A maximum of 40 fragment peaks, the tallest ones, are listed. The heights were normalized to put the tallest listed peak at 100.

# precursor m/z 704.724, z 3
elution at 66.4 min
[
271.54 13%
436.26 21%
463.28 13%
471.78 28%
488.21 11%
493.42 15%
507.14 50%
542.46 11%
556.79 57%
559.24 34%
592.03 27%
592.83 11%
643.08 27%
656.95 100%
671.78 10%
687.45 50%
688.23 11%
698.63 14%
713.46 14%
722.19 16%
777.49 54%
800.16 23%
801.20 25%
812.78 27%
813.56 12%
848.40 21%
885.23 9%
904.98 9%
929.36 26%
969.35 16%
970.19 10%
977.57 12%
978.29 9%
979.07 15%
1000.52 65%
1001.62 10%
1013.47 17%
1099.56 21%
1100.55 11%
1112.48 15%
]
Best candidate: [+229.1629]-LRDQEAAVAELQAALER (prob. 99%)
Modified residues: a TMT 6/10/11-plex tag on the N-terminus
Explained intensity: 73%
Bond coverage: 13 of 16
Species: Homo sapiens
Neutral mass: 2111.150 Da
Residues whose order the peaks leave open: R2-E5
Ions assigned:
- 488.21: y4
- 559.24: y5
- 687.45: y6
- 800.16: y7
- 929.36: y8
- 1000.52: y9
- 1099.56: y10
- 885.23: y16^2+
- 436.26: b5^2+
- 471.78: b6^2+
- 1013.47: b7
- 507.14: b7^2+
- 1112.48: b8
- 556.79: b8^2+
- 656.95: b10^2+
- 713.46: b11^2+
- 777.49: b12^2+
- 812.78: b13^2+
- 848.40: b14^2+
- 904.98: b15^2+
- 969.35: b16^2+
- 1001.62: y9 isotope
- 1100.55: y10 isotope

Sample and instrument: The specimen is from Homo sapiens. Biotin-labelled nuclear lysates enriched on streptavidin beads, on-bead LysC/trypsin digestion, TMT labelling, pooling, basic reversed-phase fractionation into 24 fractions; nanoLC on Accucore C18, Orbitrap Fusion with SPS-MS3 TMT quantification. Sample details: material: nuclear lysate; extract: streptavidin enrichment of biotin-tagged chromatin proteins. Cleavage enzyme: trypsin. The peptide ions were fragmented by CID; the mass spectrometer was LTQ Orbitrap. Low-resolution MS/MS; allow 0.5 m/z on fragment masses.